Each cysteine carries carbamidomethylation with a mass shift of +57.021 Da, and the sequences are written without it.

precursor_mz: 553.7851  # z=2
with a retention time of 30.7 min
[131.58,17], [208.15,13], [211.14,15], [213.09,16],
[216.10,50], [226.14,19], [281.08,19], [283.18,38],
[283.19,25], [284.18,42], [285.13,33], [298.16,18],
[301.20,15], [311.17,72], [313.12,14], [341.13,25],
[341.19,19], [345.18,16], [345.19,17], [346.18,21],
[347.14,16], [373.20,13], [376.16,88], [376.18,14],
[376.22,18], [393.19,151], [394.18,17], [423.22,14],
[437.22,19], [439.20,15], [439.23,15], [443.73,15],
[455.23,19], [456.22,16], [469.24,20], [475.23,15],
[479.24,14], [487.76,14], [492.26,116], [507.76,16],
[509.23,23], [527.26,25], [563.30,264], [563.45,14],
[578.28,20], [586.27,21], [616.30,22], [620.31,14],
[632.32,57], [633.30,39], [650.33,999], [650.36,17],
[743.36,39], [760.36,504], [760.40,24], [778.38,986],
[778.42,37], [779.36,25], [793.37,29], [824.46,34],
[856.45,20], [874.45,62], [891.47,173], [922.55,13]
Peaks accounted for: 393.19 y3 +SMR | 492.26 y4 +V | 563.30 y5 +A | 650.33 y6 +S | 778.38 y7 +Q | 891.47 y8 +L | 376.16 y3-NH3 | 475.23 y4-NH3 | 632.32 y6-H2O | 633.30 y6-NH3 | 487.76 y9-H2O²⁺ | 311.17 b4-H2O | 439.23 b5-H2O | 345.18 internal SAVS
Peptide call: GGTLQSAVSMR
Certainty: firm
Alternative assignments: none in contention
Theoretical neutral mass: 1105.5550 Da; Matched intensity: 65%; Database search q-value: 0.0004; Precursor neutral mass: 1105.556 Da

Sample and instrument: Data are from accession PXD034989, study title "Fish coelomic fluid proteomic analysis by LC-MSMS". Enzyme: trypsin. Acquisition instrument: timsTOF Pro.